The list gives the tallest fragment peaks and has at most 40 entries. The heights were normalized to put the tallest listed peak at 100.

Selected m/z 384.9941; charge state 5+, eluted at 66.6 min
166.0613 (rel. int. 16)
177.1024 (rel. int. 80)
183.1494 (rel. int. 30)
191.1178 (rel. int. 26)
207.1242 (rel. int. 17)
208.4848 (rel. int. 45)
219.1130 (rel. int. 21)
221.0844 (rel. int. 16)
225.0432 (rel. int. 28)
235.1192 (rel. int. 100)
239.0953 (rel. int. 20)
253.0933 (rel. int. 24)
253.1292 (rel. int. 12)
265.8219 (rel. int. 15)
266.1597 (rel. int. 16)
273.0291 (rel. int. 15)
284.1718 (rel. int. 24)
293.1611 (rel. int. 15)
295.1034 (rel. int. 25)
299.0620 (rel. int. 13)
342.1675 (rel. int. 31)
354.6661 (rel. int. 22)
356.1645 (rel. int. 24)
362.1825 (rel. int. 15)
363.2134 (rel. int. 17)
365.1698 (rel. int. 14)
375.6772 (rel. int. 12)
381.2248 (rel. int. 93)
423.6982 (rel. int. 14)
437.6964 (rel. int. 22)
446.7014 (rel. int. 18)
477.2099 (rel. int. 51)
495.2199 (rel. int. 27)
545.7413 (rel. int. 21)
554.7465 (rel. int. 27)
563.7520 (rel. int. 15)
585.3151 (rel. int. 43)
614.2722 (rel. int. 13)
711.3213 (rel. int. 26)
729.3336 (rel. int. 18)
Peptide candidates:
- ELHDPHYFSPIGFPHK (0.90)
PTMs: none; Precursor mass error: +1.2 ppm; Measured neutral mass: 1919.934 Da; Order not fixed by the main ion series: E1-D4, P5-H6, F8-S9, P10-I11, G12-F13, H15-K16
Peaks accounted for: 284.1718 -> y2; 381.2248 -> y3; 191.1178 -> y3++; 585.3151 -> y5; 293.1611 -> y5++; 265.8219 -> y7+++; 495.2199 -> b4; 729.3336 -> b6; 365.1698 -> b6++; 446.7014 -> b7++; 563.7520 -> b9++; 266.1597 -> y2-H2O; 363.2134 -> y3-H2O; 362.1825 -> b3-H2O; 477.2099 -> b4-H2O; 711.3213 -> b6-H2O; 356.1645 -> b6-H2O++; 437.6964 -> b7-H2O++; 554.7465 -> b9-H2O++; 207.1242 -> int(PH-CO); 235.1192 -> int(PH); 253.0933 -> int(HD)

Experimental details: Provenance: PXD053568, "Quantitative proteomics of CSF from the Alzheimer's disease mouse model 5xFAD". The sample was taken from Mus musculus. Sample details: material: cerebrospinal fluid. Protease: trypsin. Spectra were acquired by HCD fragmentation; the instrument was Q Exactive HF.